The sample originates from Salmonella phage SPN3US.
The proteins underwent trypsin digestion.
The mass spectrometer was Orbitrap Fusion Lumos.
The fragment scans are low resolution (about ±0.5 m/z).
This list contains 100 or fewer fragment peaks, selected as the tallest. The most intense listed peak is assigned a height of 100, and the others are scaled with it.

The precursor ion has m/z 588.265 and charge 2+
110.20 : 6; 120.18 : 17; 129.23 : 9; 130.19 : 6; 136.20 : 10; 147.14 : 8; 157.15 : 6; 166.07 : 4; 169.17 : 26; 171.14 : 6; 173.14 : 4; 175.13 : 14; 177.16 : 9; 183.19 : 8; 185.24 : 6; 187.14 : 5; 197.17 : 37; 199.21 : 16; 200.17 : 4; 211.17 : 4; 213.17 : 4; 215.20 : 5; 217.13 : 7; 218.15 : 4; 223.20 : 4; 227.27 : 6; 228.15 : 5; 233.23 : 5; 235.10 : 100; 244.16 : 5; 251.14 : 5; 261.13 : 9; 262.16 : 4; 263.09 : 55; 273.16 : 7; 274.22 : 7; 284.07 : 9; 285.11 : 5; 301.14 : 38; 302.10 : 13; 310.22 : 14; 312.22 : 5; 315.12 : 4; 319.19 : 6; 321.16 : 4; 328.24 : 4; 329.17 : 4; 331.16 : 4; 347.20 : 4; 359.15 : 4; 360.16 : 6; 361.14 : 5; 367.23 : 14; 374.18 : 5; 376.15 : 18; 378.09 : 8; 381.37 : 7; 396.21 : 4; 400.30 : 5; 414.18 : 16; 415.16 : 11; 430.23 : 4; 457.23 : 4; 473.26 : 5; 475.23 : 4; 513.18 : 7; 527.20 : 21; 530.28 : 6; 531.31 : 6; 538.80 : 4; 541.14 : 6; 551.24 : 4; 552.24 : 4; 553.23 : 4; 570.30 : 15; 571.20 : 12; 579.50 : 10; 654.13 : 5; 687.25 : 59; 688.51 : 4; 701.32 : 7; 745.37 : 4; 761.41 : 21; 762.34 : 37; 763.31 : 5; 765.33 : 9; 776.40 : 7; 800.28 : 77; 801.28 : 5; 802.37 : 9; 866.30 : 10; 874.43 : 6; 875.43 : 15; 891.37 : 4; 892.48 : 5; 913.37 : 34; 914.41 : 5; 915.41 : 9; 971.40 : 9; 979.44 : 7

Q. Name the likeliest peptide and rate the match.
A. {"DFIIC[+57.0215]C[+57.0215]GYK": "99%"}

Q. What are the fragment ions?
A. a2 at 235.10 | y6 at 800.28 | y5 at 687.25 | b2 at 263.09 | y7 at 913.37 | y4 at 527.20 | b3 at 376.15 | Imm-F at 120.18 | y3 at 367.23 | y2 at 310.22 | b7 at 866.30 | p-18^2+ at 579.50 | y1 at 147.14 | y6 isotope at 801.28 | y7 isotope at 914.41

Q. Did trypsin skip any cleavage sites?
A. Missed cleavages: none.

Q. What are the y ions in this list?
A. y1, y2, y3, y4, y5, y6 and y7.